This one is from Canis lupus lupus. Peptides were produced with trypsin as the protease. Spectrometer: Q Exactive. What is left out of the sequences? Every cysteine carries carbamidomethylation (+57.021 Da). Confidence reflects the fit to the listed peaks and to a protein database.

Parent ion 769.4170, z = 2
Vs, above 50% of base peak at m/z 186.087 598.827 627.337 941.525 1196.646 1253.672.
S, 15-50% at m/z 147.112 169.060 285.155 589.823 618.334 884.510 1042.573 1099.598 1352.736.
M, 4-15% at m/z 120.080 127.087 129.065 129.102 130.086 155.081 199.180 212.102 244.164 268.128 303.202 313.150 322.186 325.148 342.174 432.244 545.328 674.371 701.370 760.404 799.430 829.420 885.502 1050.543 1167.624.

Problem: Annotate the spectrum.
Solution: [(147.112, "y1 +K"), (303.202, "y3 +GV"), (432.244, "y4 +E"), (545.328, "y5 +L"), (674.371, "y6 +E"), (884.510, "y8 +PL"), (941.525, "y9 +G"), (1042.573, "y10 +T"), (1099.598, "y11 +G"), (1196.646, "y12 +P"), (598.827, "y12^2"), (1253.672, "y13 +G"), (627.337, "y13^2"), (1352.736, "y14 +V"), (186.087, "b2 +GQ"), (285.155, "b3 +V"), (342.174, "b4 +G"), (129.102, "y1-H2O"), (130.086, "y1-NH3"), (589.823, "y12-H2O^2"), (618.334, "y13-H2O^2"), (169.060, "b2-NH3"), (268.128, "b3-NH3"), (325.148, "b4-NH3"), (760.404, "prec-H2O^2"), (127.087, "int GP-CO"), (155.081, "int GP"), (212.102, "int GPG"), (313.150, "int GPGT")]

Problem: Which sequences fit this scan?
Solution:
1) GQVGPGTGPLELEGVK	high, 99%

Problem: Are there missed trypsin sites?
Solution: There are none.

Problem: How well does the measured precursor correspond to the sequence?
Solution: A theoretical m/z of 769.4147 puts the error at +3.0 ppm.

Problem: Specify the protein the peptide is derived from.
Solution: Vasorin (VASN, A0A8C0RCN8), residues 612 to 627.